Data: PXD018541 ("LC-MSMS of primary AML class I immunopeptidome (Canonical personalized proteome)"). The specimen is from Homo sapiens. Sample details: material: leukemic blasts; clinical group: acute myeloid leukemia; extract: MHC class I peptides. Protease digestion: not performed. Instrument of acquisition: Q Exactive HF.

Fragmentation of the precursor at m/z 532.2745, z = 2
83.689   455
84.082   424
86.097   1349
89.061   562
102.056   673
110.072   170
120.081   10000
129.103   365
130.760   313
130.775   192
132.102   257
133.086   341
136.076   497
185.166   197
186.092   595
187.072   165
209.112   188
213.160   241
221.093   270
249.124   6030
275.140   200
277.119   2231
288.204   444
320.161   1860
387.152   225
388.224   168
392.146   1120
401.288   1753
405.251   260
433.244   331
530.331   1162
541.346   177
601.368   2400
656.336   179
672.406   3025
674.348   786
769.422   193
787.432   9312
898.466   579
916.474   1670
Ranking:
* FEDAAEIRL, 99%
Modifications: none; Chemical formula: C47H74N12O16; Calculated mass: 1062.5346 Da; Precursor error: -0.1 ppm; Explained intensity: 83%; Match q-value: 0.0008; Observed mass: 1062.534 Da
Ions assigned: L/I immonium (86.097); E immonium (102.056); F immonium (120.081); y1 (132.102); internal DA (187.072); a2 (249.124); b2 (277.119); y2 (288.204); internal EDAA (387.152); b3 (392.146); y3 (401.288); y4 (530.331); y5 (601.368); y6 (672.406); y7-H2O (769.422); y7 (787.432); y8-H2O (898.466); y8 (916.474)